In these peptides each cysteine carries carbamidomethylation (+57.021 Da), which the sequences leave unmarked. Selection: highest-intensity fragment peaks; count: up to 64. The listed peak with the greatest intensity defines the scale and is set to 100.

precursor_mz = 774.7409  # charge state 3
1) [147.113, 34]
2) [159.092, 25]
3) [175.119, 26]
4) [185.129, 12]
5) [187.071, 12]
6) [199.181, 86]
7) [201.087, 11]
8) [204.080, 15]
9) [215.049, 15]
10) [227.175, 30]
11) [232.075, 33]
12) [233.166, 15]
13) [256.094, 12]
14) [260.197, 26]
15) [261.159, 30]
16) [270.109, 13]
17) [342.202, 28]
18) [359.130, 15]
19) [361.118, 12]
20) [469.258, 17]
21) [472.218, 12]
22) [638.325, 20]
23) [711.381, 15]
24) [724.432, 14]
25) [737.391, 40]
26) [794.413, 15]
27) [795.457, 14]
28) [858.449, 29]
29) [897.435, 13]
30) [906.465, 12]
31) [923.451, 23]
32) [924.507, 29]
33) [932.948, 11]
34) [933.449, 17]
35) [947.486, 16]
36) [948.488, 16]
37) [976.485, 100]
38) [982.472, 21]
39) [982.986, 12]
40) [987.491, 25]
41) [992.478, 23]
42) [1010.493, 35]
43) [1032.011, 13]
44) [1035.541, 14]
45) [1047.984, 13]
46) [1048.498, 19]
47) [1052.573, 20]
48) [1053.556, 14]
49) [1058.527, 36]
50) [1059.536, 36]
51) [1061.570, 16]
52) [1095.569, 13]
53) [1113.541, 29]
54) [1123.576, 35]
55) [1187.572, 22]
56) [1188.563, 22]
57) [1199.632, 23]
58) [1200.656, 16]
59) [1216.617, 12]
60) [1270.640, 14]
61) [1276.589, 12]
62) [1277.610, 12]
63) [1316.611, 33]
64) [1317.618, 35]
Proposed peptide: (-17.03)-QRVEAAVGESLFQEAHEVVLK (99%)
Modified residues: cyclisation to pyroglutamate on the N-terminus | Molecular formula: C103H164N28O33 | Monoisotopic mass: 2321.2016 Da | Intensity explained: 32% | Bond coverage: 14 of 20 | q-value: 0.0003 | Protein's organism: Rattus norvegicus
Annotation: {"y1": 147.113, "y2": 260.197, "b6": 638.325, "y6": 724.432, "b7": 737.391, "b8": 794.413, "y7": 795.457, "b9": 923.451, "y8": 924.507, "b17^2": 932.948, "b17^2 M+1": 933.449, "b18^2": 982.472, "b10-H2O": 992.478, "b10": 1010.493, "b19^2": 1032.011, "y9-NH3": 1035.541, "y9": 1052.573, "a11": 1095.569, "b11": 1123.576, "y10": 1199.632, "b12": 1270.640}
Probably mixed in: ACEEAEFELFFR, charge 2, m/z 774.35; its peaks: y1 175.119, b2 232.075, b3 361.118, y3 469.258, y5 711.381, y6 858.449, y7 987.491, y8 1058.527, y9 1187.572, y10 1316.611

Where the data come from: Taxon: Rattus norvegicus. Sample conditions: strain: Sprague-Dawley; material: liver; treatment: disulfiram; dose: 100 mg/kg body weight; medium: standard diet; time: 12 weeks. Proteolysis: trypsin. Mass spectrometer: Q Exactive. Fragmentation method: HCD.